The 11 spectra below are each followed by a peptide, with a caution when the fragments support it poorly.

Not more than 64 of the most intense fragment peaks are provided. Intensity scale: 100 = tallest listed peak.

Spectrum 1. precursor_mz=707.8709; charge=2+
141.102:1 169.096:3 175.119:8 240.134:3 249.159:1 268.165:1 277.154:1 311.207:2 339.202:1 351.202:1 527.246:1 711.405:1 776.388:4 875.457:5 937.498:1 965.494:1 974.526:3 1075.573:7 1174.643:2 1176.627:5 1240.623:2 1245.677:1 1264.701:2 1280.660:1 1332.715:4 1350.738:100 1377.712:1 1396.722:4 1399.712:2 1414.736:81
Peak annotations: nothing assigned
Suggested sequence: no confident match
Observed mass: 1413.727 Da

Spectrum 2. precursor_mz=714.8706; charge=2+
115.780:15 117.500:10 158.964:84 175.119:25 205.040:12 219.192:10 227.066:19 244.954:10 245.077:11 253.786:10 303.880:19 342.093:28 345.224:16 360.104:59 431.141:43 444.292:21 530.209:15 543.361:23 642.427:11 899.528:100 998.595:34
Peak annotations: y8 at 899.528 | b3 at 360.104 | b4 at 431.141 | y9 at 998.595 | b3-H2O at 342.093 | y1 at 175.119 | y5 at 543.361 | y4 at 444.292 | b2-H2O at 227.066 | y3 at 345.224 | b5 at 530.209 | b2 at 245.077 | y6 at 642.427
Suggested sequence: [Acetyl]-DSDAVEQVVVGLR, 90%
Intensity explained: 70%
Cleavages seen: 9 of 12
From protein: Putative Surface associated S-layer protein (NCAV_0187, A0A2K5AP30)
Location: 779-791
Observed mass: 1427.727 Da

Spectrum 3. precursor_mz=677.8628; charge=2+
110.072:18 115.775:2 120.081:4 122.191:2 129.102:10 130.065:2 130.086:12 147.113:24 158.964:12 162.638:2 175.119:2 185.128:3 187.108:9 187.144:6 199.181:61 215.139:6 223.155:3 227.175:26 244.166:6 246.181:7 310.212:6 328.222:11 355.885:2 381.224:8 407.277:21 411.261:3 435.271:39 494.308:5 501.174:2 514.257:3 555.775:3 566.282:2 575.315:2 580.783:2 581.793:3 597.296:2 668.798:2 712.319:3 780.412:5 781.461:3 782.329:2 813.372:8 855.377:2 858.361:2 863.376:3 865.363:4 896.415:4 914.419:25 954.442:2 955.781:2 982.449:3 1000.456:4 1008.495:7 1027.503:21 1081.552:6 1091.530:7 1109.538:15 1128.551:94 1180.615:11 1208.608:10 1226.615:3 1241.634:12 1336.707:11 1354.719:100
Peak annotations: p at 1354.719 | y10 at 1128.551 | a2 at 199.181 | b2 at 227.175 | y8 at 914.419 | y1 at 147.113 | y9 at 1027.503 | b10 at 1109.538 | y1-NH3 at 130.086 | y11 at 1241.634 | a11 at 1180.615 | b3 at 328.222 | y1-H2O at 129.102 | b11 at 1208.608 | y7 at 813.372 | y2 at 246.181 | b9 at 1008.495 | b10-H2O at 1091.530 | internal IT at 215.139 | b3-H2O at 310.212 | internal IT-CO at 187.144 | a10 at 1081.552 | b7 at 780.412 | y8-H2O at 896.415 | y6 at 712.319 | y9++ at 514.257 | y10-H2O++ at 555.775 | y5 at 575.315
Suggested sequence: LITLTTDNNTVK with a sodium ion in place of a proton (+21.982 Da); the site is not settled, 90%
From protein: Cupredoxin (NCAV_1650, A0A2K5AT37)
Location: 157-168
Observed mass: 1353.711 Da

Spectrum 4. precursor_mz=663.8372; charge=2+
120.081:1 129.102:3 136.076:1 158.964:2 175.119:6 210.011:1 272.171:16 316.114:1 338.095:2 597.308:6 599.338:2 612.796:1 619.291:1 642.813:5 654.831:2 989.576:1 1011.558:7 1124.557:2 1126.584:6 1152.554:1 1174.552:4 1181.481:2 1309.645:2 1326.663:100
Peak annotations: p at 1326.663 | y9 at 1126.584 | y1 at 175.119 | b3 at 338.095 | p-H2O++ at 654.831 | a10 at 1124.557 | b10 at 1152.554 | y8 at 989.576 | imm(F) at 120.081
Suggested sequence: AEDIKPEFSIR and a sodium ion in place of a proton (+21.982 Da), position not fixed by the fragments, 40%; or anything else, 60%
Observed mass: 1325.660 Da

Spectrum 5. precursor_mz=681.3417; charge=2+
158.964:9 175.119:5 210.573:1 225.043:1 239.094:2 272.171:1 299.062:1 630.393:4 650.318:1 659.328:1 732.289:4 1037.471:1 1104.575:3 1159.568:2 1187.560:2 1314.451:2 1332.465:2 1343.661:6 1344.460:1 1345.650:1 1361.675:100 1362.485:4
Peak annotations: p at 1361.675 | y1 at 175.119 | b7 at 732.289 | y5 at 630.393 | b11 at 1187.560 | a11 at 1159.568
Suggested sequence: AGESLHDTQLIR plus a sodium ion in place of a proton (+21.982 Da), site not determined, 35%; or anything else, 65%
Observed mass: 1360.669 Da

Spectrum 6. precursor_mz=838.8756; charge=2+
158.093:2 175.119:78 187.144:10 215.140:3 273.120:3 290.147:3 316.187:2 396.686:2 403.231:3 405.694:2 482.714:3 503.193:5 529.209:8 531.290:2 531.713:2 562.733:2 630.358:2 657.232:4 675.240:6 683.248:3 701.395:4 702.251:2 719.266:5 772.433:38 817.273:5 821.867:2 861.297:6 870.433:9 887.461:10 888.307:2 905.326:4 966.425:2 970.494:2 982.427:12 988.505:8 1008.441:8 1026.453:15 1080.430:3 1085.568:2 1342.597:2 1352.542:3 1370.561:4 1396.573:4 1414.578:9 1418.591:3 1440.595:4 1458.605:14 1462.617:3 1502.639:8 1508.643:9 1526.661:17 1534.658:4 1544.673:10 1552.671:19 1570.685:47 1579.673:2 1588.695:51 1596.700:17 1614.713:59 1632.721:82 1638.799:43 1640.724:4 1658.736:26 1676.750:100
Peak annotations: p at 1676.750 | y1 at 175.119 | y7 at 772.433 | y8 at 887.461 | a2 at 187.144 | y8-NH3 at 870.433 | y9 at 988.505 | b14 at 1502.639 | b8 at 905.326 | y6 at 701.395 | y2-NH3 at 273.120 | b2 at 215.140 | y13 at 1462.617 | y3 at 403.231 | y2 at 290.147 | y4 at 531.290 | y10-NH3++ at 562.733 | y9-H2O at 970.494 | y1-NH3 at 158.093 | b3 at 316.187 | y5 at 630.358
Suggested sequence: TLTYGDTDAAVQLDR, carrying a calcium ion in place of two protons (+37.947 Da) at an undetermined site, 90%
From protein: Putative Surface associated S-layer protein (NCAV_0187, A0A2K5AP30)
Location: 180-194
Observed mass: 1675.737 Da

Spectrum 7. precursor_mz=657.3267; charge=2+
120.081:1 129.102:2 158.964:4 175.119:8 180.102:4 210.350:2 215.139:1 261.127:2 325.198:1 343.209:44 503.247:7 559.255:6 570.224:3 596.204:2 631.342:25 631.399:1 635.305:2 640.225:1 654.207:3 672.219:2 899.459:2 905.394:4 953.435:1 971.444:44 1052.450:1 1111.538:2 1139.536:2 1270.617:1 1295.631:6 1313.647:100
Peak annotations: p at 1313.647 | y3 at 343.209 | b8 at 971.444 | y1 at 175.119 | b10 at 1139.536 | a10 at 1111.538 | y3-H2O at 325.198 | b8-H2O at 953.435 | imm(F) at 120.081 | b2 at 215.139
Suggested sequence: LTFKENTDPAR plus a sodium ion in place of a proton (+21.982 Da), site not determined, 40%; or anything else, 60%
Observed mass: 1312.639 Da

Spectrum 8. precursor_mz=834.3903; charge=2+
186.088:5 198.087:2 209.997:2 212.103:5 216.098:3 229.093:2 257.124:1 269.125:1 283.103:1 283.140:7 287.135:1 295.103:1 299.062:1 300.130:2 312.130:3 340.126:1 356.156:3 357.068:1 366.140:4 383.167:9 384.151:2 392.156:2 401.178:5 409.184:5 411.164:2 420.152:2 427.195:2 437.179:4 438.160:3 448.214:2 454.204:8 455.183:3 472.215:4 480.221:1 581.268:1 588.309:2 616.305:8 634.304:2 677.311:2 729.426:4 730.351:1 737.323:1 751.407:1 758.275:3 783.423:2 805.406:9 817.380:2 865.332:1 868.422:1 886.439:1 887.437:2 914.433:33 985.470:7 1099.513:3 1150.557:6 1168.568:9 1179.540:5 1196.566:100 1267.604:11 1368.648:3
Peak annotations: y12 at 1196.566 | y9 at 914.433 | y13 at 1267.604 | b4-H2O at 383.167 | y6 at 616.305 | b5-H2O at 454.204 | y10 at 985.470 | internal APN at 283.140 | internal PN at 212.103 | b4 at 401.178 | b2 at 186.088 | y12-NH3 at 1179.540 | b5 at 472.215 | y11 at 1099.513 | internal NT at 216.098 | y14 at 1368.648 | y4 at 448.214 | b3 at 300.130 | b4-NH3 at 384.151 | y8 at 817.380 | internal NN at 229.093 | internal NT-H2O at 198.087 | y13++ at 634.304 | internal NTA at 287.135 | internal NTA-H2O at 269.125 | b3-NH3 at 283.103 | b8-NH3 at 737.323 | internal PNAPSN at 581.268 | y7 at 730.351
Suggested sequence: ANNTAPNAPSNPATGS[Formyl]R, 50%; or ANNTAPNAPSNPAT[Formyl]GSR, 40%
The site of the modification is ambiguous.
From protein: Putative Surface associated S-layer protein (NCAV_0187, A0A2K5AP30)
Location: 296-312
Observed mass: 1666.766 Da

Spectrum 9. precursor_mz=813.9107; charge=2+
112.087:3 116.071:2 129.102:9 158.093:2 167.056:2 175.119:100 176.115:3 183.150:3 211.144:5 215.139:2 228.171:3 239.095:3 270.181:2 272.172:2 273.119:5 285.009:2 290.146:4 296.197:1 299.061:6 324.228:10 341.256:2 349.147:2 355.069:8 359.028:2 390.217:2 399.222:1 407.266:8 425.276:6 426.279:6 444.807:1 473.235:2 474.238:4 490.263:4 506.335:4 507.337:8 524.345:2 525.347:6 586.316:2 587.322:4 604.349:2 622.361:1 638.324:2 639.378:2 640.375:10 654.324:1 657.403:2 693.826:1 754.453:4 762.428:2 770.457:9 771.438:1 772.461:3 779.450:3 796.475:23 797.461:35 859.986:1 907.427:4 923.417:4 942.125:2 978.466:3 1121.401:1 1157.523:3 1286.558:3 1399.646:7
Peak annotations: nothing assigned
Suggested sequence: no reliable match
Observed mass: 1625.807 Da

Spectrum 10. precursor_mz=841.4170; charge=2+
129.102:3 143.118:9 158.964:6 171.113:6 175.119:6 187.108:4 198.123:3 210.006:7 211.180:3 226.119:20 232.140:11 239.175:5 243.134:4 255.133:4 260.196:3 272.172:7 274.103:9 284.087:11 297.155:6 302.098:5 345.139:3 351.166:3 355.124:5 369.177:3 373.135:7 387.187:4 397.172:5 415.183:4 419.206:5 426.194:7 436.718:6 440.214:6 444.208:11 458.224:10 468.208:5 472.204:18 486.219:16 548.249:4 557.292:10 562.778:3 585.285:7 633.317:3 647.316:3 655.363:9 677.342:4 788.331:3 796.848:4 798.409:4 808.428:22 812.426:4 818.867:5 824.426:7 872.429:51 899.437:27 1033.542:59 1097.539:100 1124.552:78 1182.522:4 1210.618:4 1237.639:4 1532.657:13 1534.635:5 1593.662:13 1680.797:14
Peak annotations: y9 at 1097.539 | y9-CH4SO at 1033.542 | y7 at 872.429 | y7-CH4SO at 808.428 | b5 at 472.204 | internal S[Formyl]GE-H2O at 284.087 | a5 at 444.208 | a6 at 557.292 | a2 at 143.118 | y2 at 272.172 | b6 at 585.285 | b2 at 171.113 | y1 at 175.119 | y7++ at 436.718 | internal S[Formyl]GE at 302.098 | y3 at 419.206 | internal S[Formyl]GEL at 415.183 | y10 at 1210.618 | y4 at 548.249 | y5 at 647.316
Suggested sequence: AVS[Formyl]GELPQPQVEM[Oxidation]PR, 60%; or anything else, 40%
Observed mass: 1680.819 Da

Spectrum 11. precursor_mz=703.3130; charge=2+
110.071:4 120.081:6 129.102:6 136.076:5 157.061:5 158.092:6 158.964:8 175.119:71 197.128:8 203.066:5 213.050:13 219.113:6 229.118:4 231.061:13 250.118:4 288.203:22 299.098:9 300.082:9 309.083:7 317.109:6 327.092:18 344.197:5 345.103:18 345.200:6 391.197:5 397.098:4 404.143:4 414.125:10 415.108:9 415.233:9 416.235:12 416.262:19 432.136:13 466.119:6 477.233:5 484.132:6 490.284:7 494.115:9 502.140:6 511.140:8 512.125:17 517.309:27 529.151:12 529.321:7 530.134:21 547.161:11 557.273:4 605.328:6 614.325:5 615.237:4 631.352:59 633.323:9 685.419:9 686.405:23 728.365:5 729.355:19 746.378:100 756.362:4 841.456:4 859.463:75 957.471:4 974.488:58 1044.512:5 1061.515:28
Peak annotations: y6 at 746.378 | y7 at 859.463 | y1 at 175.119 | y5 at 631.352 | y8 at 974.488 | y9 at 1061.515 | y4 at 517.309 | y2 at 288.203 | b5-NH3 at 530.134 | y6-NH3 at 729.355 | y3 at 416.262 | b3-H2O at 327.092 | b3 at 345.103 | b2-H2O at 213.050 | b2 at 231.061 | b4 at 432.136 | b5-H2O at 529.151 | b5 at 547.161 | b4-H2O at 414.125 | b4-NH3 at 415.108 | y1-NH3 at 158.092 | a3 at 317.109 | y6-H2O at 728.365 | y5-NH3 at 614.325 | a2 at 203.066 | a4 at 404.143 | y7-H2O at 841.456 | internal DL at 229.118 | y8-NH3 at 957.471
Suggested sequence: S[Formyl]DNSDLDNTQIR, 60%; or [Formyl]-SDNSDLDNTQIR, 30%
The site of the modification is ambiguous.
From protein: Putative Surface associated S-layer protein (NCAV_0187, A0A2K5AP30)
Location: 675-686
Observed mass: 1404.611 Da

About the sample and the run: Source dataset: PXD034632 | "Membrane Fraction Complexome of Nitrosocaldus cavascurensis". Sampled organism(s): Candidatus Nitrosocaldus cavascurensis. The study investigates the subunit composition of the archaeal ammonia monooxygenase (AMO) complex using blue-native PAGE complexome profiling of membrane protein complexes. This dataset covers the thermophilic ammonia-oxidizing archaeon Nitrosocaldus cavascurensis, grown as a bioreactor batch culture; selected gel bands from one membrane preparation were analysed by mass spectrometry. The proteins were cleaved with trypsin. The experiment used Q Exactive HF as its mass spectrometer. The peak lists were processed by MaxQuant, which moves fragments of known charge to their 1+ m/z.